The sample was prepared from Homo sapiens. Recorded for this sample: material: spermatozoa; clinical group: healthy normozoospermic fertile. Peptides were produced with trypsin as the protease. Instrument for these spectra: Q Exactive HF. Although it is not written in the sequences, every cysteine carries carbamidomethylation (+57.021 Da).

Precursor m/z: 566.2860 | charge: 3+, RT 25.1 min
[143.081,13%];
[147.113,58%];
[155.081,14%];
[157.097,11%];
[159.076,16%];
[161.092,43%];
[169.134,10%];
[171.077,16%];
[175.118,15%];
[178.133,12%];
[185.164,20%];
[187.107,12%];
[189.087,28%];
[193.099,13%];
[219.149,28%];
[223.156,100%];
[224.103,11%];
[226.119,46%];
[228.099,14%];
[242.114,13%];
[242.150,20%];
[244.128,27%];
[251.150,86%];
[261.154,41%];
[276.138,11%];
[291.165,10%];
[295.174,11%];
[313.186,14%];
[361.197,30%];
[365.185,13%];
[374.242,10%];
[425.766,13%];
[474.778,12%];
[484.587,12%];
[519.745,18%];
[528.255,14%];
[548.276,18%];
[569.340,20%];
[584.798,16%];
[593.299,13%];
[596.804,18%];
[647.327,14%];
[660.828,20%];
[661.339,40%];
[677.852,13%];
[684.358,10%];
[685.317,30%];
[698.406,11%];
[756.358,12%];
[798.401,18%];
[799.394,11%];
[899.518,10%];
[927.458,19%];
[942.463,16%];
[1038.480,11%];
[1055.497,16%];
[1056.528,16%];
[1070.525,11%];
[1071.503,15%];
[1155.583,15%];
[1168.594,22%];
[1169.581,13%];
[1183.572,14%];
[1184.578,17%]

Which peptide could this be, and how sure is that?
TSGPSVIQEIHQESGK
Match probability: 99%

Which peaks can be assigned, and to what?
147.113 (y1), 161.092 (a2), 171.077 (b2-H2O), 187.107 (y2-NH3), 189.087 (b2), 224.103 (internal-SGP-H2O), 228.099 (b3-H2O), 242.114 (internal-SGP), 291.165 (y3), 484.587 (y13 3+), 519.745 (y9-NH3 2+), 528.255 (y9 2+), 548.276 (y5), 584.798 (y10 2+), 677.852 (y12 2+), 685.317 (y6), 798.401 (y7), 927.458 (y8), 1038.480 (y9-NH3), 1055.497 (y9), 1168.594 (y10)